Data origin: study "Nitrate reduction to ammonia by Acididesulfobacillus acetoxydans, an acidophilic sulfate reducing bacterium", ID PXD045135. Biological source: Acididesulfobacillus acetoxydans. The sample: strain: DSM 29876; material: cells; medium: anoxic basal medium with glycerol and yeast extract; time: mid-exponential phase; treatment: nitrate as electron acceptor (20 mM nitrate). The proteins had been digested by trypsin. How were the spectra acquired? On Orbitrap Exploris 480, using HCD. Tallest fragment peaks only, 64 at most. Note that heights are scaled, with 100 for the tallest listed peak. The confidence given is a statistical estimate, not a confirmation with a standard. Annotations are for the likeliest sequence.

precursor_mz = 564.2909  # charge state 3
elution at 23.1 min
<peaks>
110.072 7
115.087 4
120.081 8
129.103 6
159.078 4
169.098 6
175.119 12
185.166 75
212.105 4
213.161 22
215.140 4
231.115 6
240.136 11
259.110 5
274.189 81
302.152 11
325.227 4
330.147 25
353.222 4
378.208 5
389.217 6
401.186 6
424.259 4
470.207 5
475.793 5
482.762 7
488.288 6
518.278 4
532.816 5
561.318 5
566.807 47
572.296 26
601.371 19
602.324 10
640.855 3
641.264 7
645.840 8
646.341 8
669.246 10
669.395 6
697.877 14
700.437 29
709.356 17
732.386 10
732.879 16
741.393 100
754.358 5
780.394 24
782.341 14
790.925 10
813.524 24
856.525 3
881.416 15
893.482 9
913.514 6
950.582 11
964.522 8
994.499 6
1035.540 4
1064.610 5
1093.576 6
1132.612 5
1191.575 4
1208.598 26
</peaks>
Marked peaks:
- 175.12: y1+ +R
- 572.30: y4+ +PNW
- 709.36: y5+ +H
- 780.39: y6+ +A
- 893.48: y7+ +I
- 964.52: y8+ +A
- 482.76: y8++
- 1035.54: y9+ +A
- 518.28: y9++
- 1132.61: y10+ +P
- 566.81: y10++
- 602.32: y11++ +A
- 645.84: y12++ +S
- 259.11: b2+ +(pyro)-EF
- 330.15: b3+ +A
- 401.19: b4+ +A
- 470.21: b5-H2O+
- 231.12: a2+
- 302.15: a3+
- 240.14: internal APA
- 353.22: internal PAAI
- 424.26: internal PAAIA
- 561.32: internal PAAIAH
- 110.07: imm. H
- 120.08: imm. F
- 646.34: y12++ 13C
Ranked matches:
#1 (pyro)-EFAASAPAAIAHPNWR | likely, 75%